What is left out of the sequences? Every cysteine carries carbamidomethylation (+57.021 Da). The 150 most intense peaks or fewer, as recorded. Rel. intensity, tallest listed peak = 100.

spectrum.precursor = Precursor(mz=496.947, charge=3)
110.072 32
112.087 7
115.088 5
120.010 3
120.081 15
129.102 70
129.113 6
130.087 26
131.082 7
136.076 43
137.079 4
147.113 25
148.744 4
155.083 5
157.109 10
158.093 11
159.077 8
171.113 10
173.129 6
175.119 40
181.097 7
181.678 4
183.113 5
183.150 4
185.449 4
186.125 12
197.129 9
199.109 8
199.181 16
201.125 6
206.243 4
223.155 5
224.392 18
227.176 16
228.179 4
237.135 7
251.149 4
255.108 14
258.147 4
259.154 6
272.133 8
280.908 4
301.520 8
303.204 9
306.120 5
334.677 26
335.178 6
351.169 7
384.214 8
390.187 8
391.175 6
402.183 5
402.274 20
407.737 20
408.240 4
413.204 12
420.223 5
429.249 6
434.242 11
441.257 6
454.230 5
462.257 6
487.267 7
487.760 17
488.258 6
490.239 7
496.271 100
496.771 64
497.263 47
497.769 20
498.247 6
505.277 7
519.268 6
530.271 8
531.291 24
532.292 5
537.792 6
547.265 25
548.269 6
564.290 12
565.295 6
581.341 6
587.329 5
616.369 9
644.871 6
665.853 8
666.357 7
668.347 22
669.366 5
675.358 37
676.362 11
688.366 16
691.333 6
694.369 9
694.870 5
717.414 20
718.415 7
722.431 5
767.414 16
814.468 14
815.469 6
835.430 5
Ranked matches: {"DRFAGKPTVDVGVK": "99%"}
Mods: none; Bond coverage: 10 of 13; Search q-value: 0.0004; Neutral mass: 1487.819 Da; Stretches of unproven order: D1-R2, F3-A4, G12-V13
Fragment annotation:
  112.087 imm R-NH3
  120.081 imm F
  129.102 y1-H2O
  129.113 imm R
  130.087 y1-NH3
  147.113 y1
  255.108 b2-NH3
  259.154 y5²⁺
  272.133 b2
  303.204 y3
  402.183 b3-NH3
  402.274 y4
  407.737 y8²⁺
  408.240 y8²⁺ iso1
  413.204 int. PTVD
  490.239 b4
  519.268 a5
  547.265 b5
  548.269 b5 iso1
  616.369 y6
  675.358 b6
  676.362 b6 iso1
  717.414 y7
  718.415 y7 iso1
  814.468 y8
  815.469 y8 iso1

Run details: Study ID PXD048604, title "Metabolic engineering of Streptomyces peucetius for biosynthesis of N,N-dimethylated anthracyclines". Species: Streptomyces peucetius subsp. caesius. The peptides result from digestion with trypsin. Instrument: Q Exactive HF, HCD.